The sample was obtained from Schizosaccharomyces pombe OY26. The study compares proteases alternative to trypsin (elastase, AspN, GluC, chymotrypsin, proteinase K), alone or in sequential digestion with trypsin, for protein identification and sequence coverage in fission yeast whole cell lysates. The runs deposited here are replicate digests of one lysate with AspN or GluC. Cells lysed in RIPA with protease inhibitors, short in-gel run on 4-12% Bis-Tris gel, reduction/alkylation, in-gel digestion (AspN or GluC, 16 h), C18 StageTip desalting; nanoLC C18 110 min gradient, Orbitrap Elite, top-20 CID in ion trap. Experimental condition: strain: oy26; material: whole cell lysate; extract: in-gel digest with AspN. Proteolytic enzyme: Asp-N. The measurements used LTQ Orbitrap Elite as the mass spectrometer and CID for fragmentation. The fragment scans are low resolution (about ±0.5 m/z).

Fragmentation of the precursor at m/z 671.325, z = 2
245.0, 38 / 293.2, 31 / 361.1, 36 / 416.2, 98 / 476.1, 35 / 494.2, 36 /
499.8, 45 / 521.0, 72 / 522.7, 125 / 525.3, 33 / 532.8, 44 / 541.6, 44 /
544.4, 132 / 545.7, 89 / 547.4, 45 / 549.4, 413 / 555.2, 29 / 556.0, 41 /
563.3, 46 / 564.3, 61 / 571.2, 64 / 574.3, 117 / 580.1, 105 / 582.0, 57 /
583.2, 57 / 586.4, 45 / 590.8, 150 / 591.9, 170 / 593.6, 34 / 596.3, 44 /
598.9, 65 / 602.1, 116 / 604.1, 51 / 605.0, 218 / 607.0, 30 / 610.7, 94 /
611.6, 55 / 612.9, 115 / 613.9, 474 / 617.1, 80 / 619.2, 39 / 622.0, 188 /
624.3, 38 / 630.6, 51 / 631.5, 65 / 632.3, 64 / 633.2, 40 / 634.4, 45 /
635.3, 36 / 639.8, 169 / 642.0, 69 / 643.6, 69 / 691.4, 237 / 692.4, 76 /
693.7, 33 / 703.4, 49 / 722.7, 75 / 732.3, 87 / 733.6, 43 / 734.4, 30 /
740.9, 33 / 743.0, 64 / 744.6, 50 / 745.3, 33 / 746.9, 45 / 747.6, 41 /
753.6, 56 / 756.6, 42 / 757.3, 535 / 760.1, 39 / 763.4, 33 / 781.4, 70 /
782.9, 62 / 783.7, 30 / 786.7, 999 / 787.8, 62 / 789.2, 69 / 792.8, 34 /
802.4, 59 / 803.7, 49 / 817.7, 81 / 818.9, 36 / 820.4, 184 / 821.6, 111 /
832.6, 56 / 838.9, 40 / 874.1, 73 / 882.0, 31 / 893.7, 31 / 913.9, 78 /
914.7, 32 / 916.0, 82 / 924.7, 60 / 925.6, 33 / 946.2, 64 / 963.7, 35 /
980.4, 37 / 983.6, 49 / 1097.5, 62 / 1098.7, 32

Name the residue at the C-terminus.
Valine, i.e. V.

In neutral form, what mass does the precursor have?
With 1.00728 as the proton mass, (m/z − 1.00728) × 2 = 1340.635 Da.

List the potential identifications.
DEGGYEFKRAAV
Est. probability: 99%
Not ruled out: -

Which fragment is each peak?
416.2 = y_4, 544.4 = y_5 +K, 691.4 = y_6 +F, 820.4 = y_7 +E, 983.6 = y_8 +Y, 1097.5 = y_10 +GG, 549.4 = y_10^2, 613.9 = y_11^2 +E, 245.0 = b_2 +DE, 612.9 = b_11^2, 605.0 = y_11-H2O^2, 494.2 = a_5, 692.4 = y_6 M+1, 821.6 = y_7 M+1, 1098.7 = y_10 M+1

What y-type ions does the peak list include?
y4, y5, y6, y7, y8, y10 and y11.

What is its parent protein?
Probable coatomer subunit gamma (sec21, P87140), residues 427 to 438.